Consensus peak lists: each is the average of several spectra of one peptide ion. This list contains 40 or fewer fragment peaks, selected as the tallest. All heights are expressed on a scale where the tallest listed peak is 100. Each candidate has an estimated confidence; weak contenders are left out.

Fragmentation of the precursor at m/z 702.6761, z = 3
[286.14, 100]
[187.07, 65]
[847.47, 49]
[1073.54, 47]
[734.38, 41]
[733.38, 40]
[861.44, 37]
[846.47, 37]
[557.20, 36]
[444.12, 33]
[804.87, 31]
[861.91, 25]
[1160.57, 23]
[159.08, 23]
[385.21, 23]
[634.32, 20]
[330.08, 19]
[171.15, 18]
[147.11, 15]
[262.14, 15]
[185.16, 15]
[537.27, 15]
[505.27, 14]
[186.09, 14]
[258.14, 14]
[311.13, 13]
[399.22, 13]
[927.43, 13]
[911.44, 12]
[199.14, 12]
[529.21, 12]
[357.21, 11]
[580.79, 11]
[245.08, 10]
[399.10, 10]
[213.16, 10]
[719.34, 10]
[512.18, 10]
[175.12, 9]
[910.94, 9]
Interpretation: GEVVLGDEFSPDGSRLWDK
Posterior probability: 0.99
PTMs: none
Chemical formula: C93H140N24O32
Explained intensity: 51%
Order not fixed by the main ion series: G1-E2, G6-F9, P11-W17
Assignments: 147.11 y1, 159.08 a2, 171.15 int VV-CO, 185.16 int VL-CO, 187.07 b2, 199.14 int VV, 213.16 int VL, 245.08 int DE, 258.14 a3, 262.14 y2, 286.14 b3, 357.21 a4, 385.21 b4, 537.27 y9^2+, 580.79 y10^2+, 804.87 y14^2+, 910.94 y16^2+, 911.44 y16^2+ 13C, 1073.54 y9, 1160.57 y10

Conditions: The sample was sourced from Escherichia coli. Fragmented by HCD.